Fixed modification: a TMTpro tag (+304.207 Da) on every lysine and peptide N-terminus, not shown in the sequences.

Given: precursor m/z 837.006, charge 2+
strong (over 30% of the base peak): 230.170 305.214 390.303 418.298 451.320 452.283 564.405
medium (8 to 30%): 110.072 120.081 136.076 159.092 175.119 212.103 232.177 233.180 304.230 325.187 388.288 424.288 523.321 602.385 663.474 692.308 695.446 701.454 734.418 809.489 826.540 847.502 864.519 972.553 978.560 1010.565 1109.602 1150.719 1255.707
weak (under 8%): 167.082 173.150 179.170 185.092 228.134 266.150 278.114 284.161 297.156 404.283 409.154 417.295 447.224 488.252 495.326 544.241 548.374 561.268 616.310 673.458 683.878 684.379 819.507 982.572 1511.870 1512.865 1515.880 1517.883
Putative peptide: LPSVYNMIK (confidence 99%)
Mods: only the fixed ones
Formula: C65[13C]14H131N13[15N]4O19S
Theoretical neutral mass: 1671.9879 Da
Share of listed intensity explained: 56%
Cleavages seen: 7 of 8
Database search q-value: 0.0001
Protein match: Adenosine 3'-phospho 5'-phosphosulfate transporter 2 (Slc35b3, Q922Q5)
Location: 346-354
Taxon: Mus musculus
Neutral mass: 1671.997 Da
Residues whose order the peaks leave open: P2-S3
Identified fragments: y1 (451.320), y2 (564.405), y3 (695.446), y4 (809.489), y5 (972.553), y8 (1255.707), b1 (418.298), b3 (602.385), b4 (701.454), b5 (864.519), b6 (978.560), b7 (1109.602), a1 (390.303), a4 (673.458), PS-H2O internal (167.082), PS internal (185.092), PSV-H2O internal (266.150), YN internal (278.114), PSV internal (284.161), YNM internal (409.154), PSVY internal (447.224), PSVYN internal (561.268), PSVYNM internal (692.308), immonium Y (136.076), whole tag (305.214)

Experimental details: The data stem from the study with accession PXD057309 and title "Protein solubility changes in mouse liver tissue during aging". In terms of species, the sample is from Mus musculus. The proteins had been digested by trypsin. Fragmentation was carried out by HCD, with Orbitrap Exploris 480 as the instrument.